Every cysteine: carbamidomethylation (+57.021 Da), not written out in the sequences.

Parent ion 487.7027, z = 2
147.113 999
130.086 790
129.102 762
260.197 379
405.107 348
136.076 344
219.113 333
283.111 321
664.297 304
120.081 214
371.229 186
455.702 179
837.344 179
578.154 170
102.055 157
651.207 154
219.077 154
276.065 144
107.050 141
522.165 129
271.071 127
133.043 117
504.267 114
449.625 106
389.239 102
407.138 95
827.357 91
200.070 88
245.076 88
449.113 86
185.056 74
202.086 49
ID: M(ox)YCDELK
Match probability: 0.99
Modified residues: oxidation on M1
Elemental formula: C40H63N9O15S2
Monoisotopic mass: 973.3885 Da
Share of listed intensity explained: 77%
Termini: one end was not made by the enzyme
Residues whose order the peaks leave open: none
Identified fragments: Imm-E 102.055 | y1-H2O 129.102 | y1-NH3 130.086 | Imm-C(cam) 133.043 | Imm-Y 136.076 | y1 147.113 | int. DE 245.076 | y2 260.197 | int. CD 276.065 | a2 283.111 | y3-H2O 371.229 | y3 389.239 | int. CDE 405.107 | b3-CH4SO 407.138 | parent-CH4SO²⁺ 455.702 | y4 504.267 | b4-CH4SO 522.165 | b5-CH4SO 651.207 | y5 664.297 | y6 827.357

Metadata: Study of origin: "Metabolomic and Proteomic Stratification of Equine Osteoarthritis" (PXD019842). Sample: Equus caballus. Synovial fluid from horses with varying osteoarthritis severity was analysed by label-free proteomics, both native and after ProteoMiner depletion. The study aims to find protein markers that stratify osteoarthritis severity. Conditions of this sample: material: synovial fluid; extract: ProteoMiner depleted. enzyme=trypsin. Instrument = Q Exactive.